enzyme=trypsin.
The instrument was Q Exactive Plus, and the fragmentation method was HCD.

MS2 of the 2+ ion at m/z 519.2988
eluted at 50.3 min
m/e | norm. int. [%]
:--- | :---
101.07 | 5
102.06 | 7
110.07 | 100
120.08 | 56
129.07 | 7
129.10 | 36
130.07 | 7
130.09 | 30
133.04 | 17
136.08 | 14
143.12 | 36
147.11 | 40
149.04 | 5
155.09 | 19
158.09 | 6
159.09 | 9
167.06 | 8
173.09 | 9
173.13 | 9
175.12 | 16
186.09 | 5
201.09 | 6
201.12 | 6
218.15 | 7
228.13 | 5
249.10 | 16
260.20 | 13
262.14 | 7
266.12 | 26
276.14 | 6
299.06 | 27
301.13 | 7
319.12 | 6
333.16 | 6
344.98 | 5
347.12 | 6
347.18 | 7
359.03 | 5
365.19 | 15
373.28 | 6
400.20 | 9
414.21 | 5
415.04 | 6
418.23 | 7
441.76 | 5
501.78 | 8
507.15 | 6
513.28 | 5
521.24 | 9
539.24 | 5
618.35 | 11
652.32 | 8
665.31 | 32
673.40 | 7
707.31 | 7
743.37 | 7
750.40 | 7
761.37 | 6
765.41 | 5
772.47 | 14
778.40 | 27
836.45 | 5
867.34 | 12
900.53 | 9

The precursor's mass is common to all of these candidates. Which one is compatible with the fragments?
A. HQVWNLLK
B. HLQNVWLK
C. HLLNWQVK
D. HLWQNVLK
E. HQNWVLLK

The answer is A. Tally of matched b and y ions: 12 for A, 4 for B, 2 for C, 4 for D and 9 for E.

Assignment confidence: 99%
Fragment annotation: 101.07 imm Q, 110.07 imm H, 129.10 y1-H2O, 130.09 y1-NH3, 147.11 y1, 159.09 imm W, 228.13 int. QV, 249.10 b2-NH3, 260.20 y2, 266.12 b2, 276.14 b4^2, 301.13 int. WN, 333.16 b5^2, 347.18 b3-H2O, 365.19 b3, 373.28 y3, 400.20 int. VWN, 414.21 int. QVW, 513.28 int. VWNL, 665.31 b5, 673.40 y5, 750.40 a6, 761.37 b6-NH3, 772.47 y6, 778.40 b6, 900.53 y7